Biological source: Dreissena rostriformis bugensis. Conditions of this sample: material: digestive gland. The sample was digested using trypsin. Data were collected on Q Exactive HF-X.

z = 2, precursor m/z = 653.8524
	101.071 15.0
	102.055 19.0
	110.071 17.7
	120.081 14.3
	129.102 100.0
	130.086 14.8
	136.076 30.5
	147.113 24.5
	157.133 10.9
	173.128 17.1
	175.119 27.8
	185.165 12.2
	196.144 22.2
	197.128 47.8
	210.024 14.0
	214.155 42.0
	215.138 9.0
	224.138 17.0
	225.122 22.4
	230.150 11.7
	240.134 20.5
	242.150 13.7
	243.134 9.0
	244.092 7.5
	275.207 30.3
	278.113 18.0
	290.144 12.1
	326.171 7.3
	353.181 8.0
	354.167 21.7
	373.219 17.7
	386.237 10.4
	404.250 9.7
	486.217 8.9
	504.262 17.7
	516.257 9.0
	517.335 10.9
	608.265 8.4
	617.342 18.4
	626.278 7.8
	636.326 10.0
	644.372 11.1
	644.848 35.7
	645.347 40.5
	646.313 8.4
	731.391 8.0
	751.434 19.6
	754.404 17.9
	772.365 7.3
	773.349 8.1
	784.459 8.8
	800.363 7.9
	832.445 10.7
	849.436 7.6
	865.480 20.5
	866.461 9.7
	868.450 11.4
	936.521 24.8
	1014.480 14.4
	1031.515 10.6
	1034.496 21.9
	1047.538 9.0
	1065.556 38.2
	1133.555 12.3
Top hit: QLEANSFLEKK
Match probability: 0.99
Modifications: none | Elemental formula: C58H95N15O19 | Calculated mass: 1305.6929 Da | Precursor mass error: -2.0 ppm | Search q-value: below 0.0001 | Source protein: Proteasome subunit alpha type (DPMN_093928, A0A9D4R1C7) | Residues: 172-182 | Order not fixed by the main ion series: Q1-L2, S6-F7
Fragment assignments: y1-H2O at 129.102, a2 at 214.155, parent-H2O^2 isotope at 645.347, y9 at 1065.556, parent-H2O^2 at 644.848, y2 at 275.207, y8 at 936.521, y1 at 147.113, b2-NH3 at 225.122, b3-NH3 at 354.167, y7 at 865.480, y6 at 751.434, Imm-E at 102.055, b2-H2O at 224.138, a1 at 101.071, y1-NH3 at 130.086, b9-H2O at 1014.480, Imm-F at 120.081, b2 at 242.150, y4 at 517.335, y3-H2O at 386.237, y3 at 404.250, LE-CO internal at 215.138, LE internal at 243.134, y9-H2O at 1047.538, b7-NH3 at 773.349, b3-H2O at 353.181, b6-NH3 at 626.278, b7-H2O at 772.365